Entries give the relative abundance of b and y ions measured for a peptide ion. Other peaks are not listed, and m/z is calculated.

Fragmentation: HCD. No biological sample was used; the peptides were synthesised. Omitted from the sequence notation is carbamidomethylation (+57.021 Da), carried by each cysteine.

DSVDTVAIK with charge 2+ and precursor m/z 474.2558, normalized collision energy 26
147.113=9 [y1]
203.066=32 [b2]
260.197=6 [y2]
302.135=3 [b3]
331.234=10 [y3]
373.226=7 [y7^2+]
416.742=1 [y8^2+]
417.162=1 [b4]
430.302=5 [y4]
531.350=20 [y5]
646.377=100 [y6]
745.445=52 [y7]
832.477=2 [y8]

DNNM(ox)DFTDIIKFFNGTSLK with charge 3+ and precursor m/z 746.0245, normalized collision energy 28
147.113=10 [y1]
230.077=52 [b2]
260.197=5 [y2]
344.120=16 [b3]
347.229=7 [y3]
448.277=1 [y4]
457.243=5 [y8^2+]
491.155=13 [b4]
505.298=10 [y5]
521.290=38 [y9^2+]
577.832=21 [y10^2+]
606.182=4 [b5]
619.341=25 [y6]
634.374=21 [y11^2+]
691.888=27 [y12^2+]
742.411=73 [y13^2+]
766.409=29 [y7]
815.946=71 [y14^2+]
873.459=100 [y15^2+]
913.478=55 [y8]
946.977=48 [y16^2+]
969.325=2 [b8]
1003.998=39 [y17^2+]
1041.573=23 [y9]
1082.410=2 [b9]
1154.657=6 [y10]

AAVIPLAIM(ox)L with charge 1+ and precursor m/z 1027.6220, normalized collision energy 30
279.137=24 [y2]
355.234=12 [b4]
392.221=14 [y3]
452.287=12 [b5]
463.258=8 [y4]
565.371=12 [b6]
636.408=15 [b7]
673.395=100 [y6]
749.492=7 [b8]
896.527=6 [b9]

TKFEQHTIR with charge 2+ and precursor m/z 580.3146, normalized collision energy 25
175.119=10 [y1]
230.150=39 [b2]
288.203=4 [y2]
377.218=13 [b3]
389.251=11 [y3]
465.743=30 [y7^2+]
506.261=9 [b4]
526.310=13 [y4]
529.791=15 [y8^2+]
634.320=4 [b5]
654.368=22 [y5]
771.378=6 [b6]
783.411=28 [y6]
872.426=3 [b7]
930.479=100 [y7]
985.510=7 [b8]

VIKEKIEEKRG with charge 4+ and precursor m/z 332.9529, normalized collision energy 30
180.621=2 [y3^2+]
213.160=2 [b2]
232.140=9 [y2]
245.143=5 [y4^2+]
360.235=27 [y3]
366.206=9 [y6^2+]
372.884=8 [y9^3+]
410.579=20 [y10^3+]
430.253=23 [y7^2+]
489.278=28 [y4]
494.775=43 [y8^2+]
558.822=100 [y9^2+]
618.321=53 [y5]
731.405=52 [y6]
859.500=19 [y7]
988.542=14 [y8]

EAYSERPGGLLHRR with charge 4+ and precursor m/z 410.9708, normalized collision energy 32
175.119=11 [y1]
201.087=1 [b2]
234.643=2 [y3^2+]
291.185=1 [y4^2+]
302.519=1 [y8^3+]
354.553=10 [y9^3+]
397.567=14 [y10^3+]
404.749=3 [y7^2+]
426.578=100 [y11^3+]
453.275=20 [y8^2+]
468.279=2 [y3]
480.932=39 [y12^3+]
504.611=6 [y13^3+]
639.363=2 [y11^2+]

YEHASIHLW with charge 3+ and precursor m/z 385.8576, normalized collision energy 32
205.097=100 [y1]
318.181=42 [y2]
430.172=44 [b3]
432.230=25 [y7^2+]
455.240=34 [y3]
588.241=20 [b5]
655.356=16 [y5]
701.325=22 [b6]
726.393=32 [y6]

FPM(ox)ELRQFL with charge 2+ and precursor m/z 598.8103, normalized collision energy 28
132.102=2 [y1]
245.128=6 [b2]
279.170=3 [y2]
392.164=2 [b3]
459.729=11 [b7^2+]
476.750=4 [y7^2+]
521.206=2 [b4]
525.276=100 [y8^2+]
533.263=8 [b8^2+]
563.330=6 [y4]
676.414=8 [y5]
790.392=2 [b6]
805.457=14 [y6]
918.450=4 [b7]
952.492=18 [y7]
1049.545=5 [y8]
1065.519=1 [b8]

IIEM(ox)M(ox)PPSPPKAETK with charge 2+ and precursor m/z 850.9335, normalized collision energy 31
147.113=5 [y1]
227.175=13 [b2]
248.160=16 [y2]
356.218=8 [b3]
377.203=4 [y3]
448.240=9 [y4]
503.253=18 [b4]
526.293=16 [y10^2+]
599.810=3 [y11^2+]
650.289=15 [b5]
737.849=9 [y13^2+]
747.342=3 [b6]
770.441=43 [y7]
857.473=6 [y8]
931.426=4 [b8]
954.525=19 [y9]
1051.578=100 [y10]
1198.614=8 [y11]
1474.692=3 [y13]

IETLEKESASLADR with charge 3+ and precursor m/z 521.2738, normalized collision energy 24
175.119=3 [y1]
237.637=1 [y4^2+]
243.134=26 [b2]
281.153=2 [y5^2+]
290.146=1 [y2]
344.182=4 [b3]
361.183=11 [y3]
474.267=6 [y4]
488.757=4 [y9^2+]
544.777=2 [b10^2+]
553.278=7 [y10^2+]
561.299=13 [y5]
586.308=1 [b5]
601.319=2 [b11^2+]
609.820=9 [y11^2+]
632.336=3 [y6]
660.344=100 [y12^2+]
719.368=5 [y7]
724.865=28 [y13^2+]
848.411=4 [y8]
976.506=1 [y9]
1001.515=1 [b9]

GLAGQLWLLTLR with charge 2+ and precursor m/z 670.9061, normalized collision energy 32
171.113=33 [b2]
175.119=9 [y1]
242.150=14 [b3]
288.203=7 [y2]
299.171=9 [b4]
389.251=23 [y3]
427.230=7 [b5]
502.335=30 [y4]
540.314=5 [b6]
615.419=45 [y5]
726.393=2 [b7]
801.498=100 [y6]
839.477=2 [b8]
914.582=68 [y7]
1042.641=16 [y8]
1099.662=42 [y9]
1170.699=27 [y10]

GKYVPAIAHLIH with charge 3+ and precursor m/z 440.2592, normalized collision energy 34
156.077=100 [y1]
186.124=49 [b2]
260.156=23 [y4^2+]
269.161=35 [y2]
273.158=4 [b5^2+]
295.674=13 [y5^2+]
349.187=22 [b3]
352.216=10 [y6^2+]
382.245=22 [y3]
387.735=11 [y7^2+]
436.261=84 [y8^2+]
448.255=20 [b4]
469.266=2 [b9^2+]
485.795=4 [y9^2+]
519.304=24 [y4]
545.308=2 [b5]
590.341=28 [y5]
616.345=14 [b6]
703.425=16 [y6]
729.429=2 [b7]
774.462=14 [y7]
800.466=2 [b8]
871.515=17 [y8]

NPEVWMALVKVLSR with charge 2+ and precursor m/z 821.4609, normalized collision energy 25
175.119=22 [y1]
212.103=40 [b2]
262.151=9 [y2]
341.146=27 [b3]
375.235=9 [y3]
440.214=56 [b4]
474.303=18 [y4]
601.858=11 [y10^2+]
602.398=22 [y5]
626.293=20 [b5]
651.392=16 [y11^2+]
701.467=11 [y6]
715.913=29 [y12^2+]
757.334=18 [b6]
764.439=51 [y13^2+]
814.551=24 [y7]
828.371=16 [b7]
885.588=33 [y8]
941.455=11 [b8]
1016.628=33 [y9]
1202.708=100 [y10]
1301.776=11 [y11]